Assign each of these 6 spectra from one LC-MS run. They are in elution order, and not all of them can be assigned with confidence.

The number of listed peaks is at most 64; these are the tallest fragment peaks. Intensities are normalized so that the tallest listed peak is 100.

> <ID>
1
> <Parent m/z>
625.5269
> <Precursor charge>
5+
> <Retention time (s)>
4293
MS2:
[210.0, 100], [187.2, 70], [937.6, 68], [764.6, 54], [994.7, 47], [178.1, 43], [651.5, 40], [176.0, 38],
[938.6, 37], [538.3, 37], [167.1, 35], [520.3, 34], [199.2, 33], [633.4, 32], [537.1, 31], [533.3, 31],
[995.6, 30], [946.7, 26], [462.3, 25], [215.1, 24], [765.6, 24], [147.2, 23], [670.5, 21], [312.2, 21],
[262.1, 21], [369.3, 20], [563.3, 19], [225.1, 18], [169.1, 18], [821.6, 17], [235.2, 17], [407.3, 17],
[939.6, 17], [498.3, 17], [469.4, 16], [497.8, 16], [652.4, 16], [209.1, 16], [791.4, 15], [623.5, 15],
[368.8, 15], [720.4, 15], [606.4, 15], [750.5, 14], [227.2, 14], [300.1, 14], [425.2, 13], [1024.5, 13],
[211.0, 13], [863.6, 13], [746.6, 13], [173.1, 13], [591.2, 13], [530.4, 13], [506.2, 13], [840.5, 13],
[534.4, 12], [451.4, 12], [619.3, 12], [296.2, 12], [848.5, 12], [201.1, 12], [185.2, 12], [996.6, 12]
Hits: unassigned
Precursor neutral mass: 3122.598 Da

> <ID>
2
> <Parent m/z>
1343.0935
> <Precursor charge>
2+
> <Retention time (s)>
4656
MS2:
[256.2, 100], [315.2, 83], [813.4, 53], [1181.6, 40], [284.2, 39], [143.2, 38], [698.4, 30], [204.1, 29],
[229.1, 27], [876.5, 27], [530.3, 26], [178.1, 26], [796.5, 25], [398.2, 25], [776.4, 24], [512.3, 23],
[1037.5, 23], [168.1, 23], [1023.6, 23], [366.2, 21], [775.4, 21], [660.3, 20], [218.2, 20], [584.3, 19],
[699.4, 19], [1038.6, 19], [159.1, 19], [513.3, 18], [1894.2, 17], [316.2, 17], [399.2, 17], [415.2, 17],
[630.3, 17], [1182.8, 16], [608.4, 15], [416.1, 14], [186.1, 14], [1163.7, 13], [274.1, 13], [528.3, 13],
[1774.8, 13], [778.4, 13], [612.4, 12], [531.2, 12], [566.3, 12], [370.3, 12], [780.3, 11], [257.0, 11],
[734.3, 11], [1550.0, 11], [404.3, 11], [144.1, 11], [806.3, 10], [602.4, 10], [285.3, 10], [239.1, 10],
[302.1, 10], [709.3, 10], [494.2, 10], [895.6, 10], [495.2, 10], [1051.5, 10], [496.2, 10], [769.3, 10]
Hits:
#1 (cam)-LLNNWDVC(cam)ADM(ox)VGTFTDTEDPAK: more likely than not, 70%
#2 anything else: less likely, 30%
Precursor neutral mass: 2684.172 Da
Assignments: 143.2 a1 | 159.1 W immonium | 218.2 y2 | 256.2 a2 | 284.2 b2 | 315.2 y3 | 370.3 a3 | 398.2 b3 | 512.3 b4 | 660.3 y6 | 698.4 b5 | 775.4 y7 | 796.5 b6-NH3 | 813.4 b6 | 876.5 y8 | 895.6 b7-NH3 | 1023.6 y9 | 1181.6 y11 | 1182.8 y11 M+1

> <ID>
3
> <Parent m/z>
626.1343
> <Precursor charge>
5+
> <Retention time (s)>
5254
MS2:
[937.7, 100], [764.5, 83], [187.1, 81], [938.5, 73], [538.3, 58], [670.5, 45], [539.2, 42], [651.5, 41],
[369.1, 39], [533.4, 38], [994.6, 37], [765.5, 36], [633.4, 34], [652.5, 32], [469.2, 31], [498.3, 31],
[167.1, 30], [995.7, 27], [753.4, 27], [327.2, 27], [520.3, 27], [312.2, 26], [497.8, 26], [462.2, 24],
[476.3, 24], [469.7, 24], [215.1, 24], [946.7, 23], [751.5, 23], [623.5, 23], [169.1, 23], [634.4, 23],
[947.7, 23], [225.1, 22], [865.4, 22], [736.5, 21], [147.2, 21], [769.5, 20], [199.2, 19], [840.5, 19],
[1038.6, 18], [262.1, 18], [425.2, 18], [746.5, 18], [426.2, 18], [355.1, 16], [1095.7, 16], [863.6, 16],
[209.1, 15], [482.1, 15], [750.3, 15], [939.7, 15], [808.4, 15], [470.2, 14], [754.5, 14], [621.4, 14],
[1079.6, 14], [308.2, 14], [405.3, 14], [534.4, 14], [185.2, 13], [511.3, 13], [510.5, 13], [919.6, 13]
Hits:
#1 LLSHSLLVTLAC(cam)H(cam)LPNDFTPAVHASLDK: about even, 55%
#2 LLSHSLLVTLAC(cam)HLPND(cam)FTPAVHASLDK: less likely, 10%
#3 anything else: less likely, 35%
The peaks do not settle the modification site.
Precursor neutral mass: 3125.635 Da
Assignments (top candidate): 147.2 y1 | 199.2 a2 | 209.1 b2-H2O | 262.1 y2 | 462.2 y4 | 469.2 y9²⁺ | 520.3 b5-H2O | 533.4 y5 | 534.4 y5 M+1 | 538.3 b5 | 623.5 a6 | 633.4 b6-H2O | 651.5 b6 | 670.5 y6 | 736.5 a7 | 746.5 b7-H2O | 751.5 y7-H2O | 764.5 b7 | 765.5 b7 M+1 | 769.5 y7 | 840.5 y8 | 863.6 b8 | 937.7 y9 | 938.5 y9 M+1 | 946.7 b9-H2O | 994.6 b27³⁺ | 1038.6 y10 | 1095.7 b19²⁺

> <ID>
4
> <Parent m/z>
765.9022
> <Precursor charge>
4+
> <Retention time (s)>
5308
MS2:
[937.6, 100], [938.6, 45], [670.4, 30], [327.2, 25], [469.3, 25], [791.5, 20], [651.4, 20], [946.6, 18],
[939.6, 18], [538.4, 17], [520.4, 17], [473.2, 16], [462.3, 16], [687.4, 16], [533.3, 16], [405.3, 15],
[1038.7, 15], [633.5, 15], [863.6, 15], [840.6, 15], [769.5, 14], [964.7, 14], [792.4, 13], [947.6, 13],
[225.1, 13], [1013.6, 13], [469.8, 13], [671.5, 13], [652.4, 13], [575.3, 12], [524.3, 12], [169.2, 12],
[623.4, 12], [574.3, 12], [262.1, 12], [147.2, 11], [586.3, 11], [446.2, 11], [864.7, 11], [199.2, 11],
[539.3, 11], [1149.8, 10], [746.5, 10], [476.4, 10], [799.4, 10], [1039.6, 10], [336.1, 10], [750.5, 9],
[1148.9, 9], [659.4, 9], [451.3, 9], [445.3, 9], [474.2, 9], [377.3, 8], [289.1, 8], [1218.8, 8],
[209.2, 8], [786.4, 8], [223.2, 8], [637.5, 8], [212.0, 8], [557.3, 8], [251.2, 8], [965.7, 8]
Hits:
#1 LLSHSLLVTLAC(triox)HLPNDFTPAVHASLDK: more likely than not, 80%
#2 anything else: less likely, 20%
Precursor neutral mass: 3059.580 Da
Assignments: 147.2 y1 | 199.2 a2 | 209.2 b2-H2O | 262.1 y2 | 451.3 b4 | 462.3 y4 | 520.4 b5-H2O | 533.3 y5 | 538.4 b5 | 623.4 a6 | 633.5 b6-H2O | 651.4 b6 | 670.4 y6 | 671.5 y6 M+1 | 769.5 y7 | 840.6 y8 | 863.6 b8 | 937.6 y9 | 946.6 b9-H2O | 947.6 b9-H2O M+1 | 964.7 b9 | 965.7 b9 M+1 | 1038.7 y10 | 1039.6 y10 M+1 | 1148.9 b11 or y21²⁺

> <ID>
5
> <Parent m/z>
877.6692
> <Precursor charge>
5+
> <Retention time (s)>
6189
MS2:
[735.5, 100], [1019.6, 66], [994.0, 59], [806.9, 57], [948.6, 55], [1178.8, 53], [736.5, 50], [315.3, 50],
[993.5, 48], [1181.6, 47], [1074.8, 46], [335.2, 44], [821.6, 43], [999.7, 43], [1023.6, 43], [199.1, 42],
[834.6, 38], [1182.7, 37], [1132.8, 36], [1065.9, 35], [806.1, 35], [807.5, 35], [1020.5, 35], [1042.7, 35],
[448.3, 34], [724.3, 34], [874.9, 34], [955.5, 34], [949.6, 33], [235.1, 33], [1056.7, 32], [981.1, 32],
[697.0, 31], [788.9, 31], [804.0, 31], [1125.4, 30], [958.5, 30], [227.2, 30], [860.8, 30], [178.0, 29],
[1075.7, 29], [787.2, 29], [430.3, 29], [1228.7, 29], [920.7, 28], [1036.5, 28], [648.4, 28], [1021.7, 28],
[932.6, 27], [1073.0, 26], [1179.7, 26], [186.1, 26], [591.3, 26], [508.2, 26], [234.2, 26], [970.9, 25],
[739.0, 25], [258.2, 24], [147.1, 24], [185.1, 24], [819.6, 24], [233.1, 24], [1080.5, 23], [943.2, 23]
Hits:
#1 LLSH(cam)SLLVTLAC(cam)HHPSDFTPAVHASLDKFLANVSTVLTSK: less likely, 35%
#2 anything else: more likely than not, 65%
Precursor neutral mass: 4383.310 Da
Assignments: 147.1 y1 | 227.2 b2 | 234.2 y2 | 335.2 y3 | 430.3 y4-H2O | 448.3 y4 | 508.2 b4 | 648.4 y6 | 735.5 y7 | 736.5 y7 M+1 | 821.6 b7 | 834.6 y8 | 920.7 b8 | 948.6 y9 | 949.6 y9 M+1 | 993.5 b27³⁺ | 1019.6 y10 | 1020.5 y10 M+1 | 1132.8 y11

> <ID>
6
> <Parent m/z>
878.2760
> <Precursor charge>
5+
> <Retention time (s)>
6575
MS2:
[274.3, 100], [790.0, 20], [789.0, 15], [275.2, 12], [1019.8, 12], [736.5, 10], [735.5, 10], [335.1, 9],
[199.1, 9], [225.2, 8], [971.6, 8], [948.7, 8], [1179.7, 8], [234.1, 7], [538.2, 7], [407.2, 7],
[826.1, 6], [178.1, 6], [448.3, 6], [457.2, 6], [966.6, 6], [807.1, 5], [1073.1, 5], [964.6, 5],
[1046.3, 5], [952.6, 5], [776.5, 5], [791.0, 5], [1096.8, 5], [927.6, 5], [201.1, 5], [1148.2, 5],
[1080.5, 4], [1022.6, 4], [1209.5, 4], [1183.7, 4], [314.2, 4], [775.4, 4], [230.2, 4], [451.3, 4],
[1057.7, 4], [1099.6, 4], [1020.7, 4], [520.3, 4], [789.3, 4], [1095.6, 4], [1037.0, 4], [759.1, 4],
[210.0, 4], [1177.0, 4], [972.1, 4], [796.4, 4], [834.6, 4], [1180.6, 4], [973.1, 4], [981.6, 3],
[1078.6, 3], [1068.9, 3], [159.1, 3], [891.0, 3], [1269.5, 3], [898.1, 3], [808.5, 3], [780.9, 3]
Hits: unassigned
Precursor neutral mass: 4386.344 Da

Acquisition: Digested with trypsin. Fragmentation technique: HCD. The fragment scans are low resolution (about ±0.5 m/z).